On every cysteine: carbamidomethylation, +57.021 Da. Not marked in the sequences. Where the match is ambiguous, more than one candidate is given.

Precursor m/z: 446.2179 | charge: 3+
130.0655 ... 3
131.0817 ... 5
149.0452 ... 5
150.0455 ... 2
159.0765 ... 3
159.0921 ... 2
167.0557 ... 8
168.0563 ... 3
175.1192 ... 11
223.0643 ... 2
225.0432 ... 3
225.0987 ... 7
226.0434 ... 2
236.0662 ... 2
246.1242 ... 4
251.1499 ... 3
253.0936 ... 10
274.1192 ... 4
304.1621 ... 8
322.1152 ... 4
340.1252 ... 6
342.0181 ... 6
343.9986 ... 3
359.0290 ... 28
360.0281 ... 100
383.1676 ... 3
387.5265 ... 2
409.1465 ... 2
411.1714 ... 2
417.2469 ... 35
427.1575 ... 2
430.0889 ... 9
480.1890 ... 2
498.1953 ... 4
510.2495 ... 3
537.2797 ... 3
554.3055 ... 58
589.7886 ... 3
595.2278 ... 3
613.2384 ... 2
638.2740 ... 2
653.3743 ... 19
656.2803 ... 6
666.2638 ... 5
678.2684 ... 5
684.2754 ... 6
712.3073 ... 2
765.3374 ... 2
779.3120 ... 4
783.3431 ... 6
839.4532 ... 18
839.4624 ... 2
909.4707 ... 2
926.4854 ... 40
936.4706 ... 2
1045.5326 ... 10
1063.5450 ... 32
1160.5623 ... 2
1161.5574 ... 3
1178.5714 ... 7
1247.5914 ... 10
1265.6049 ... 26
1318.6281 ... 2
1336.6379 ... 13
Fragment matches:
- a2, 131.0817
- b2, 159.0765
- W immonium, 159.0921
- y1, 175.1192
- int. HS, 225.0987
- int. SW-CO, 246.1242
- int. HL, 251.1499
- int. DH, 253.0936
- int. SW, 274.1192
- y2, 304.1621
- int. SDH-H2O, 322.1152
- int. SDH, 340.1252
- b7-H2O++, 383.1676
- y3, 417.2469
- int. SDHS, 427.1575
- b5-H2O, 480.1890
- b5, 498.1953
- int. HSWV, 510.2495
- y4-NH3, 537.2797
- y4, 554.3055
- y9++, 589.7886
- y5, 653.3743
- a6, 656.2803
- b6-H2O, 666.2638
- b6, 684.2754
- b7-H2O, 765.3374
- b7, 783.3431
- y6, 839.4532
- y7, 926.4854
- y8-H2O, 1045.5326
- y8, 1063.5450
- y9-H2O, 1160.5623
- y9-H2O isotope, 1161.5574
- y9, 1178.5714
- y10-H2O, 1247.5914
- y10, 1265.6049
- prec, 1336.6379
Possible sequences: {"ASDHSWVHLER": 0.99}
Modifications: none
Chemical formula: C58H85N19O18
Theoretical neutral mass: 1335.6320 Da
Precursor mass error: -0.1 ppm
Matched intensity: 65%
Backbone bonds with an ion: 10 of 10
Neutral mass: 1335.632 Da

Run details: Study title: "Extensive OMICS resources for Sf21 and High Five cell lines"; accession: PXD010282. Organisms in this study: Spodoptera frugiperda and Trichoplusia ni. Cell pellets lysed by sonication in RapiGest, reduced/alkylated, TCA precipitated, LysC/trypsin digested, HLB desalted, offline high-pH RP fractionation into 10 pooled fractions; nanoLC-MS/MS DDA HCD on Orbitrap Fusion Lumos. Recorded for this sample: strain: High Five; material: cells; extract: tryptic peptides, high pH reversed-phase prefractionated; method: MaxQuant Andromeda peak list, HCD FTMS. Cleavage enzyme: trypsin. Processing: isotope clusters collapsed and converted to charge 1; other peaks left as measured.